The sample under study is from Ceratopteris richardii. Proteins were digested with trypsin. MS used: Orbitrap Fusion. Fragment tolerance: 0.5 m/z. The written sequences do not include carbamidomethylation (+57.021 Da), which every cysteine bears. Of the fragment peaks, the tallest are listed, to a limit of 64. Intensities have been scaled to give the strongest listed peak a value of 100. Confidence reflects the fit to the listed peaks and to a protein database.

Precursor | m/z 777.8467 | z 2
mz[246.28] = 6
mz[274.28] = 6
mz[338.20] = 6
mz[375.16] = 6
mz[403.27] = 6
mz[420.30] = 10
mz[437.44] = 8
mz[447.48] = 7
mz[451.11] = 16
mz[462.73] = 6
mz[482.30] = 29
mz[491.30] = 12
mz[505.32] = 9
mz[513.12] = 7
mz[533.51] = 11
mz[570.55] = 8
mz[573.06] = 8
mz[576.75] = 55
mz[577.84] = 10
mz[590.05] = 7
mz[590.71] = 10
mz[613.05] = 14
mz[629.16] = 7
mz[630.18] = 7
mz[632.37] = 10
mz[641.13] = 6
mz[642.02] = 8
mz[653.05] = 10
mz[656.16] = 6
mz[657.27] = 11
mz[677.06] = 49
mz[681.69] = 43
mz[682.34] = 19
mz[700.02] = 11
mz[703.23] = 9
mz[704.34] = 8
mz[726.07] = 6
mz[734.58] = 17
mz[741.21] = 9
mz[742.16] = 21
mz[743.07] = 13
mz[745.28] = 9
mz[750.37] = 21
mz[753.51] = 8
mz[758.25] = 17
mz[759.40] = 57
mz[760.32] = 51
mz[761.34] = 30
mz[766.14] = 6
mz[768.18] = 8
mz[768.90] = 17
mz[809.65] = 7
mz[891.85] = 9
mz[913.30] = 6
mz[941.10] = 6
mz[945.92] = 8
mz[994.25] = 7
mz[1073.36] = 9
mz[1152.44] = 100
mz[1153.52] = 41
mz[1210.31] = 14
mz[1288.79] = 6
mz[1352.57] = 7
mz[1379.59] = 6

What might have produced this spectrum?
AMAEPDEEAEHGLR [0.99]

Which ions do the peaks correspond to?
y4 482.30
y6 682.34
y10 1152.44
y10++ 576.75
y12++ 677.06
y13++ 742.16
b3 274.28
b4 403.27
b10 1073.36
b11 1210.31
y11-H2O++ 632.37
b7-H2O 726.07
a4 375.16
precursor-H2O++ 768.90
y10 M+1 1153.52

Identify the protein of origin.
Lipoxygenase (KP509_07G087700, A0A8T2UK21), residues 574 to 587.

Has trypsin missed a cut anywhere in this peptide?
Missed sites: 0.

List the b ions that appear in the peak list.
b3, b4, b10 and b11.

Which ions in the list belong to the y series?
y4, y6, y10, y12 and y13.